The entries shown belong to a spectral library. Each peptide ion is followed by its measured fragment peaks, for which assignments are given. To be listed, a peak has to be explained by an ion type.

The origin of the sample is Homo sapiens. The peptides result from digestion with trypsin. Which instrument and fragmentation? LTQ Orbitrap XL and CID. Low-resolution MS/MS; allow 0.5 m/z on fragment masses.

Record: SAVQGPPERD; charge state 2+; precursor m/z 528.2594
258.09;16 (b3)
290.13;9 (y2)
386.26;17 (b4)
399.70;21 (y7 2+)
425.24;6 (b5-H2O)
443.23;34 (b5)
444.14;5 (b5 isotope)
449.33;40 (y8 2+)
461.72;19 (b9 2+)
519.57;38 (precursor-H2O 2+)
613.23;78 (y5)
614.36;17 (y5 isotope)
670.37;100 (y6)
671.44;27 (y6 isotope)
766.31;5 (b8)
798.36;47 (y7)
799.36;6 (y7 isotope)
How sure: 99%

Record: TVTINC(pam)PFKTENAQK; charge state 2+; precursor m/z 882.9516
589.44;18 (y5)
618.86;13 (y10 2+)
673.38;11 (y6-NH3)
676.00;19 (y11 2+)
690.31;24 (y6)
732.39;12 (y12 2+)
783.04;100 (y13 2+)
874.27;41 (precursor-H2O 2+)
1062.55;82 (y9)
1236.36;25 (y10)
1237.38;24 (y10 isotope)
1350.64;15 (y11)
How sure: 90%